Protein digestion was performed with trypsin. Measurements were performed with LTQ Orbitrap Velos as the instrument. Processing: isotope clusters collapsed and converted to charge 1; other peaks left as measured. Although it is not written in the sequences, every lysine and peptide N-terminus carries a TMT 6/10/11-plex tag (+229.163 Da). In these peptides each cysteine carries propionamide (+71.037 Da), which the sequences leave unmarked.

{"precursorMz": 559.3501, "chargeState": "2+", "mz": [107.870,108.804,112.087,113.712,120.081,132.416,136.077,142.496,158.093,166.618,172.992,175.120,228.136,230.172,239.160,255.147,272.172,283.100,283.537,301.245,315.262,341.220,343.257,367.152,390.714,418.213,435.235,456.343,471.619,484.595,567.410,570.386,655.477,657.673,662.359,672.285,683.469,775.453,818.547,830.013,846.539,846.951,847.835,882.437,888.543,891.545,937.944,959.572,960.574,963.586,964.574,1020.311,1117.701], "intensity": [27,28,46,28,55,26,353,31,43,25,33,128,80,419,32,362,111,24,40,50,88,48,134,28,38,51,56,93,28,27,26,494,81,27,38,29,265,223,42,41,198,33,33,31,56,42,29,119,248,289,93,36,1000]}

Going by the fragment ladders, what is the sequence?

A neutral mass of 1116.686 Da follows from the precursor at m/z 559.3501 with charge 2+.

Reading from the C-terminal end, the y series starts at water plus a proton (19.018):
y1 175.120: +156.102 = R
y2 272.172: +97.052 = P
y3 435.235: +163.063 = Y
y5 662.359: +227.124 = a gap that may be A + R, or L/I + N, or Q + V (this step gives no order)
y6 775.453: +113.094 = L/I
What remains between the final y ion and the whole peptide (MH+)? 342.24 = L/I with the terminal +229.16

b series from the N-terminal end, starting value H+ (1.007):
b1 343.257: +342.250 = L/I with the terminal +229.16
b2 456.343: +113.086 = L/I
b3 570.386: +114.043 = N
b4 683.469: +113.083 = L/I
b5 846.539: +163.070 = Y
Subtracting water and the last b ion from MH+: 253.14 = a gap that may be P + R (this step gives no order)

The matched sequence, ILNLYPR, has a theoretical mass of 1116.686 Da. These steps cannot tell L from I.

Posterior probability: 0.99
Identified fragments: imm. R-NH3 (112.087), imm. Y (136.077), y(1)-NH3 (158.093), y(1) (175.120), int LN (228.136), tag ion (230.172), y(2)-NH3 (255.147), y(2) (272.172), a(1) (315.262), int LNL (341.220), b(1) (343.257), y(3)-NH3 (418.213), y(3) (435.235), b(2) (456.343), b(3) (570.386), a(4) (655.477), y(5) (662.359), b(4) (683.469), y(6) (775.453), b(5) (846.539), precursor (1117.701)